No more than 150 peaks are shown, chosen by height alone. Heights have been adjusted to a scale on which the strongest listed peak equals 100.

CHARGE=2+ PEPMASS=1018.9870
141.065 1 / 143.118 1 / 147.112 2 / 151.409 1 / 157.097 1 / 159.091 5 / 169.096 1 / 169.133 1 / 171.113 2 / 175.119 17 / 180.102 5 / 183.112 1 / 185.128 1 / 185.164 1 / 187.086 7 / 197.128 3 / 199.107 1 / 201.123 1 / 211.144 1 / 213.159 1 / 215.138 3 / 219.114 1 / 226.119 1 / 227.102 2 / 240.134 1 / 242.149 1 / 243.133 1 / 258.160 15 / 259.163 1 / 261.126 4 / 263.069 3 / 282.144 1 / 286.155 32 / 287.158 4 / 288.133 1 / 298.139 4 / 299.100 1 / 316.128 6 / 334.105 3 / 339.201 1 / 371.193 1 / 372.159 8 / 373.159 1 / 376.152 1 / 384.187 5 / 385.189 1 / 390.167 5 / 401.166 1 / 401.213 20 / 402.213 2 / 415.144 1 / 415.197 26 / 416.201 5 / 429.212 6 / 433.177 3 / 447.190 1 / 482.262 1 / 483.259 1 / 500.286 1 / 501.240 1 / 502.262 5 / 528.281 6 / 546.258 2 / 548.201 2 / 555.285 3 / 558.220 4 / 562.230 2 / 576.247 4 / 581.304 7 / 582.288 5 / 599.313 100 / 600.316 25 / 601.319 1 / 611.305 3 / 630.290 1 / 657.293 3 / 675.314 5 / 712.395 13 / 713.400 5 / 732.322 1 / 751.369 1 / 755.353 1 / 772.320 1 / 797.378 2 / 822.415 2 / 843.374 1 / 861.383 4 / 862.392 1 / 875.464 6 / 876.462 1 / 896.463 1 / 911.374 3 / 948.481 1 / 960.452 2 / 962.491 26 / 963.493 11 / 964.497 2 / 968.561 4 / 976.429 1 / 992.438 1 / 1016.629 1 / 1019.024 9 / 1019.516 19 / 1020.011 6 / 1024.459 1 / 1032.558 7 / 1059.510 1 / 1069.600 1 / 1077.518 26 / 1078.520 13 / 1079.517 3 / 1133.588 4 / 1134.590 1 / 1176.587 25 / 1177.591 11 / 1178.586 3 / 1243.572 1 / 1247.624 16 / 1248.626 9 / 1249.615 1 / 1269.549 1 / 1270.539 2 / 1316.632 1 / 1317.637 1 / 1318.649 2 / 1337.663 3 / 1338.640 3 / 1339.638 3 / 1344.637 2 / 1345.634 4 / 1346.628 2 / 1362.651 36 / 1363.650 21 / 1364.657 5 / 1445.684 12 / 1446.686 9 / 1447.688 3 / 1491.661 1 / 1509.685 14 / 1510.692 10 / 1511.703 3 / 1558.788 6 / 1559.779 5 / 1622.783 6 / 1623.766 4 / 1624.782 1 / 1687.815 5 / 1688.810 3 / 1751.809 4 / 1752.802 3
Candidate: VWELM[Oxidation]DAVDSYIPTPER - firm, 99%
Mods: oxidation on M5
Theoretical neutral mass: 2035.9561 Da
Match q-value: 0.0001
Protein match: Elongation factor Tu (tuf, Q2RFP5)
Location: 194-210
Organism: Moorella thermoacetica
Fragment ions: y1 +R = 175.12, y3 +PE = 401.21, y4 +T = 502.26, y5 +P = 599.31, y6 +I = 712.40, y7 +Y = 875.46, y8 +S = 962.49, y9 +D = 1077.52, y10 +V = 1176.59, y11 +A = 1247.62, y12 +D = 1362.65, y13 +M[Oxidation] = 1509.69, y13^2+ = 755.35, y14 +L = 1622.78, y15 +E = 1751.81, b2 +VW = 286.16, b3 +E = 415.20, b4 +L = 528.28, b5 +M[Oxidation] = 675.31, b7 +DA = 861.38, b8 +V = 960.45, y3-17 = 384.19, y5-18 = 581.30, y5-17 = 582.29, y9-18 = 1059.51, y12-18 = 1344.64, y12-17 = 1345.63, y13-64 = 1445.68, y15-64 = 1687.82, b7-64 = 797.38, b7-18 = 843.37, a2 = 258.16, a4 = 500.29, int AV-28 = 143.12, int AV = 171.11, int PT = 199.11, int IP = 211.14, int EL-28 = 215.14, int PE = 227.10, int EL = 243.13, int LM[Oxidation] = 261.13, int M[Oxidation]D = 263.07, int WE-28 = 288.13, int WE = 316.13, int M[Oxidation]DA = 334.11, int ELM[Oxidation]-18 = 372.16, int LM[Oxidation]D = 376.15, int ELM[Oxidation] = 390.17, int DAVD = 401.17, int WEL = 429.21, int M[Oxidation]DAV = 433.18, int LM[Oxidation]DA = 447.19, int WELM[Oxidation] = 576.25, W immonium = 159.09, a2 isotope = 259.16, b2 isotope = 287.16, int ELM[Oxidation]-18 isotope = 373.16, y3-17 isotope = 385.19, y3 isotope = 402.21, b3 isotope = 416.20, y5 isotope = 600.32, y5 2nd isotope = 601.32, y6 isotope = 713.40, b7 isotope = 862.39, y7 isotope = 876.46, y8 isotope = 963.49, y8 2nd isotope = 964.50, y9 isotope = 1078.52, y9 2nd isotope = 1079.52, y10 isotope = 1177.59, y10 2nd isotope = 1178.59, y11 isotope = 1248.63, y12-17 isotope = 1346.63, y12 isotope = 1363.65, y12 2nd isotope = 1364.66, y13-64 isotope = 1446.69, y13-64 2nd isotope = 1447.69, y13 isotope = 1510.69, y13 2nd isotope = 1511.70, y15-64 isotope = 1688.81, y15 isotope = 1752.80

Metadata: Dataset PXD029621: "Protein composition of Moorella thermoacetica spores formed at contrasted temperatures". The biological source of the sample is Moorella thermoacetica ATCC 39073. The sample: strain: ATCC 39073; material: spores; treatment: sporulation at 55 °C; medium: meat liver agar; extract: total spore protein extract. Digestion was done with trypsin. Instrument: Exactive Plus; fragmentation: HCD.